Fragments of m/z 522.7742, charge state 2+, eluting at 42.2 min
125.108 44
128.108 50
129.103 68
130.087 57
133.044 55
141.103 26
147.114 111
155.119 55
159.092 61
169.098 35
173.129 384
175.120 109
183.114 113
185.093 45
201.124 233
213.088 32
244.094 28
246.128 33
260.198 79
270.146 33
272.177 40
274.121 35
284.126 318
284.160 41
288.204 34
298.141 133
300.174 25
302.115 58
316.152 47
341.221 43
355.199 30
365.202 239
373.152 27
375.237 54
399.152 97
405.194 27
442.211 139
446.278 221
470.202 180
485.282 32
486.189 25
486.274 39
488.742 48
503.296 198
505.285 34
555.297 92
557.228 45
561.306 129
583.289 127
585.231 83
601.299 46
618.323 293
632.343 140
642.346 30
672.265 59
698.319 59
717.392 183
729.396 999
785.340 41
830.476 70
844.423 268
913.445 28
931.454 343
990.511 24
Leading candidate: LSDPAN[Deamidated]WLK
Match confidence: secure, 99%
Monoisotopic mass: 1043.5288 Da; Precursor error: +4.9 ppm; Matched intensity: 68%; Bonds covered: 8 of 8; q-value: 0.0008; Protein: Cadherin-2 (CDH2, P19022); Protein positions: 537-545; Organism: Homo sapiens; Measured neutral mass: 1043.534 Da; Order taken from the database: none
Fragment assignments:
147.11  y1
260.20  y2
446.28  y3
561.31  y4
632.34  y5
729.40  y6
365.20  y6++
844.42  y7
931.45  y8
201.12  b2
316.15  b3
129.10  y1-H2O
130.09  y1-NH3
913.45  y8-H2O
183.11  b2-H2O
298.14  b3-H2O
173.13  a2
141.10  int PA-CO
169.10  int PA
185.09  int DP-CO
213.09  int DP
272.18  int WL-CO
274.12  int N[Deamidated]W-CO
284.13  int DPA
300.17  int WL
302.12  int N[Deamidated]W
373.15  int AN[Deamidated]W
399.15  int DPAN[Deamidated]
470.20  int PAN[Deamidated]W
583.29  int PAN[Deamidated]WL
159.09  immonium W

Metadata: Species of origin: Homo sapiens. Sample details: material: lens fiber cells; extract: urea-insoluble fraction; lens region: inner nucleus. enzyme=trypsin. MS2 spectra: HCD, acquired on Q Exactive.